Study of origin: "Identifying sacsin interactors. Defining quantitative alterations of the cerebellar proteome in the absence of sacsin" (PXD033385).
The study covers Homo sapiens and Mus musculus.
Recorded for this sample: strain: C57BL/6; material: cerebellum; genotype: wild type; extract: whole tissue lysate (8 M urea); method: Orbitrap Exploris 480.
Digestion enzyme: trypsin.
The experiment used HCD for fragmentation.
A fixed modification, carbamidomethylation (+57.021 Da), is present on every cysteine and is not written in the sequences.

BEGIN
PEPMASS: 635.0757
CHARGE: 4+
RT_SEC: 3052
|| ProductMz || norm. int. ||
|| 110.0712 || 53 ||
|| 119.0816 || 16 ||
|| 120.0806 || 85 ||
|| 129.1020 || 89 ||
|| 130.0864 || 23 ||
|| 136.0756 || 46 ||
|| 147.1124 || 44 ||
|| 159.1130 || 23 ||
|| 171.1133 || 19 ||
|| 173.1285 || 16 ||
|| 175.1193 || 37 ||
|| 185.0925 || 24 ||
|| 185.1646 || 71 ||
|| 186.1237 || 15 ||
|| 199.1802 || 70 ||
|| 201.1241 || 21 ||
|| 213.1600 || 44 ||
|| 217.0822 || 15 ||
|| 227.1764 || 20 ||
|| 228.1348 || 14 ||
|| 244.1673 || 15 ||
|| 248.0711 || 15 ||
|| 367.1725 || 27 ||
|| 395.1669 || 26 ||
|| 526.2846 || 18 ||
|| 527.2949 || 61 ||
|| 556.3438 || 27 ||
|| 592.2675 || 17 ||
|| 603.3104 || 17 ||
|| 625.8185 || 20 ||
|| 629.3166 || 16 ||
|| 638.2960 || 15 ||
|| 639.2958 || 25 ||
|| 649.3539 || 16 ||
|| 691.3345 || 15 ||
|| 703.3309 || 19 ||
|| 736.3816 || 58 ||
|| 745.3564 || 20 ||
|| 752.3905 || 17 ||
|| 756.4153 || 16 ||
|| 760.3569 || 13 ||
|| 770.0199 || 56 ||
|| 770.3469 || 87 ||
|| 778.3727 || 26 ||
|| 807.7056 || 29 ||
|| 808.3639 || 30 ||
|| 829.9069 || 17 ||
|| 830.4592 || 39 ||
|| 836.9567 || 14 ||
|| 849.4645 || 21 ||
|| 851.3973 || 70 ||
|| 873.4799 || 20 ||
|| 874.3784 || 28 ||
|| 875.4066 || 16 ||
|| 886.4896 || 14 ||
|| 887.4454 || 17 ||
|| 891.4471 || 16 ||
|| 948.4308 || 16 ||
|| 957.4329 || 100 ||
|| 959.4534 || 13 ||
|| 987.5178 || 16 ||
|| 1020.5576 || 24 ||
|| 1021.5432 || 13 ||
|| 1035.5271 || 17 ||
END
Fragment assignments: 147.1124 (y1); 649.3539 (y6); 736.3816 (y7); 849.4645 (y8); 1035.5271 (y10); 213.1600 (b2); 886.4896 (b8); 987.5178 (b9); 129.1020 (y1-H2O); 130.0864 (y1-NH3); 629.3166 (b12-H2O²⁺); 185.1646 (a2); 120.0806 (Imm-F)
What it could be:
#1 VLFRPSDATNSSNLDALSSNTSLK	highly likely
Modifications: none; Molecular formula: C107H177N31O40; Intensity explained: 27%; From protein: ER membrane protein complex subunit 5 (Mmgt1, Q8K273); Protein's organism: Mus musculus; Residues whose order the peaks leave open: V1-L2, F3-A8, N10-L14, D15-A16, S19-L23